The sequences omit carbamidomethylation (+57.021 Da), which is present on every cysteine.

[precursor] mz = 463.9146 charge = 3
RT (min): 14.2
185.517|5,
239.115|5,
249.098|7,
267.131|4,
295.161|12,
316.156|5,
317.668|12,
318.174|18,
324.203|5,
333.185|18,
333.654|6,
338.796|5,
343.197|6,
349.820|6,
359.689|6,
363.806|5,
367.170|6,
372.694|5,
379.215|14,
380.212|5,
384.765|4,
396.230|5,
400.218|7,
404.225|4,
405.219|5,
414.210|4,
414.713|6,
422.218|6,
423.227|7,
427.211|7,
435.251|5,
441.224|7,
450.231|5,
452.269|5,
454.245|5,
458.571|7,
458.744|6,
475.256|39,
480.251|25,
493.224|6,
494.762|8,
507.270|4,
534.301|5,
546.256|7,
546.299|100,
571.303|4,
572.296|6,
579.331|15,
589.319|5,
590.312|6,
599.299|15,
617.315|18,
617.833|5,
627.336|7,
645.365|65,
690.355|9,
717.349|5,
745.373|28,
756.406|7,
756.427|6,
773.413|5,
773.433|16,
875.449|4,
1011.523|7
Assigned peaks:
y6	546.299
y7	645.365
y5	475.256
b6	745.373
b4	480.251
y3	333.185
b5	617.315
y8	773.433
b5-H2O	599.299
b3	379.215
y10	1011.523
y8-NH3	756.406
b2-NH3	249.098
internal-THQ	367.170
internal-QLT	343.197
internal-TH	239.115
a5	589.319
y12-H2O++	617.833
y3-NH3	316.156
b7-NH3++	414.210
y4	404.225
Best match: HQLTHQVAAASAR
Confidence: high, 99%
Mods: none; Explained intensity: 59%; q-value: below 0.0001; Species: Caulobacter vibrioides; Neutral mass: 1388.722 Da; Order not shown by the fragments: H1-L3, S11-R13

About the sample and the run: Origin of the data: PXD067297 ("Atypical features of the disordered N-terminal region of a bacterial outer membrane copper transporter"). organism=Caulobacter vibrioides NA1000. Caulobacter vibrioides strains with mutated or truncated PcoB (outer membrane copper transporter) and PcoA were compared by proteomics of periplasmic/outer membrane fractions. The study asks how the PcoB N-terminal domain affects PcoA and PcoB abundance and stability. Proteins were subjected to digestion with trypsin. Analysis was carried out on timsTOF Pro.